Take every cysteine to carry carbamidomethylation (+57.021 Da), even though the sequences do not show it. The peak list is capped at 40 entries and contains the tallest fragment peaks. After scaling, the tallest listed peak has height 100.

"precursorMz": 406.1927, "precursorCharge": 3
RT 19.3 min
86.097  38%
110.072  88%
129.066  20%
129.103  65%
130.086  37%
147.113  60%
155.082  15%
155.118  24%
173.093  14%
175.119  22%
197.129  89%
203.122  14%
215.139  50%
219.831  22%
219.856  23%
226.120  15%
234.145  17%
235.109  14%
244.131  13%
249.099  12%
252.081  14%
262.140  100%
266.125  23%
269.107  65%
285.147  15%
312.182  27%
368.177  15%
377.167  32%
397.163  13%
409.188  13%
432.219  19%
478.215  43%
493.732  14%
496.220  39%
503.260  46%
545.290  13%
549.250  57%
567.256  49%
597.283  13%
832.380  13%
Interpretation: VMHQTAATDDK
Posterior probability: 0.99
Modifications: none
Formula: C49H81N15O19S
Error: +0.7 ppm
Bonds covered: 8 of 10
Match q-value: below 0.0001
Species: Drosophila melanogaster
Neutral mass: 1215.556 Da
Stretches of unproven order: V1-M2, Q4-T5
Peak annotations:
147.113: y1
262.140: y2
377.167: y3
478.215: y4
549.250: y5
493.732: y9++
368.177: b3
597.283: b5
129.103: y1-H2O
130.086: y1-NH3
244.131: y2-H2O
266.125: y5-H2O++
203.122: a2
155.082: internal TA-H2O
173.093: internal TA
269.107: internal MH
397.163: internal MHQ
110.072: imm. H

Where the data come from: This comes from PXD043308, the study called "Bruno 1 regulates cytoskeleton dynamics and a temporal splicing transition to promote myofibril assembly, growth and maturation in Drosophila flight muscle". Sampled organism(s): Drosophila melanogaster. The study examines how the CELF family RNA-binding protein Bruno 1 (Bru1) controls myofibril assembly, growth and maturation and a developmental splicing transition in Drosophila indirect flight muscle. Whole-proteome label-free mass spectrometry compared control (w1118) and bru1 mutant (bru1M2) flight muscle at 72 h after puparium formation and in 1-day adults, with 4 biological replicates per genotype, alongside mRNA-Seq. Sample details: material: flight muscle. Digestion: trypsin. Recorded with HCD fragmentation (instrument: Q Exactive HF).